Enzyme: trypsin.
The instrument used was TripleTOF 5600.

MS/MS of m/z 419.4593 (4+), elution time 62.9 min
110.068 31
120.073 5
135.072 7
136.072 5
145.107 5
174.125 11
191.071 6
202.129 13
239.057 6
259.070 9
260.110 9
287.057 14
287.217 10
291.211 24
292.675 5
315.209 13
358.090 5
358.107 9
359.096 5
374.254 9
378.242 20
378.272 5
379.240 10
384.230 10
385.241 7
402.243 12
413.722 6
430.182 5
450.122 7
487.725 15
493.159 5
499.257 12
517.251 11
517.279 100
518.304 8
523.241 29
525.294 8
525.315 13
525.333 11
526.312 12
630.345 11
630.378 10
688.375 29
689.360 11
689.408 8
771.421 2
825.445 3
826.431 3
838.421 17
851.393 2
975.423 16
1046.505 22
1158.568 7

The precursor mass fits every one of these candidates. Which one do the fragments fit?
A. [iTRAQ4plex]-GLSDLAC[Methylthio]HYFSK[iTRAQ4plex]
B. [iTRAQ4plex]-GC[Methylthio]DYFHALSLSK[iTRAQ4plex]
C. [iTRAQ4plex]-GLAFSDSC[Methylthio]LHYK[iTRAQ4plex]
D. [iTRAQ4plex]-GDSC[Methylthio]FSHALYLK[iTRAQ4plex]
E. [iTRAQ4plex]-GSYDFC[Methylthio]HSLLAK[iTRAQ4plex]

It's A: [iTRAQ4plex]-GLSDLAC[Methylthio]HYFSK[iTRAQ4plex].

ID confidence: 99%
Matched peaks: 517.279 -> b4 | 523.241 -> y7²⁺ | 688.375 -> y4 | 291.211 -> y1 | 378.242 -> y2 | 487.725 -> y6²⁺ | 315.209 -> b2 | 525.315 -> y3 | 202.129 -> b1 | 499.257 -> b4-H2O | 402.243 -> b3 | 287.217 -> a2 | 384.230 -> b3-H2O | 374.254 -> a3 | 1158.568 -> y8 | 450.122 -> C[Methylthio]HY internal | 825.445 -> y5